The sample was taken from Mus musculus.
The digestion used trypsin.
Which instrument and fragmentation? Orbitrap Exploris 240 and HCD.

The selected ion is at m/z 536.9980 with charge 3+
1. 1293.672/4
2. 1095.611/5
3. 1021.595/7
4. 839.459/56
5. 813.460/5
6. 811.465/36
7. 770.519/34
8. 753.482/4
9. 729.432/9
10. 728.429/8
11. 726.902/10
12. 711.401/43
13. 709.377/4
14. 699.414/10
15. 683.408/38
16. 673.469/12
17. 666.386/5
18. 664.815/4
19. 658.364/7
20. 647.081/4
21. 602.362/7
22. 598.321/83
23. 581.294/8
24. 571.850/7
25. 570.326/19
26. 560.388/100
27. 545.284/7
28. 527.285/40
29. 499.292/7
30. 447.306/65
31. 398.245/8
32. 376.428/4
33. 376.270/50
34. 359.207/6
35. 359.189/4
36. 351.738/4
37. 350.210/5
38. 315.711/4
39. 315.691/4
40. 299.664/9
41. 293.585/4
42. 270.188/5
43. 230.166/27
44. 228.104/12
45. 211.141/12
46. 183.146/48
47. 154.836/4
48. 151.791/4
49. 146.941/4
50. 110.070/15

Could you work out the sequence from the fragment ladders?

The precursor has m/z 536.9980 and charge 3+, which gives a neutral mass of 1607.972 Da.

y series (read from the C-terminus; start 19.018, water plus a proton):
y1 376.270: +357.252 = K(+229.16)
y2 447.306: +71.036 = A
y3 560.388: +113.082 = L/I
y4 673.469: +113.081 = L/I
y5 770.519: +97.050 = P
Interval from the last y ion to the full peptide (MH+): 838.46 = an unassigned stretch

b ladder from the N-terminus, baseline proton = 1.007:
b2 270.188: +269.181 = a gap, perhaps L/I + R
b3 398.245: +128.057 = Q
b4 527.285: +129.040 = E
b5 598.321: +71.036 = A
b6 711.401: +113.080 = L/I
b7 839.459: +128.058 = Q

These steps get as far as [269.181]QEALQPLLAK(tmt), leaving the gaps open. Each L may be isoleucine.

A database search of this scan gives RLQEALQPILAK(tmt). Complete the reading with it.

269.181 = RL (calculated 269.185)
The peptide's calculated mass is 1607.993 Da.

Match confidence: 0.99
Assigned peaks:
mz,ion
376.270,y1
447.306,y2
560.388,y3
673.469,y4
770.519,y5
270.188,b2
398.245,b3
527.285,b4
598.321,b5
299.664,b5^2
711.401,b6
839.459,b7
581.294,b5-NH3
499.292,a4
570.326,a5
683.408,a6
811.465,a7
183.146,int PI-CO
211.141,int PI
230.166,tag ion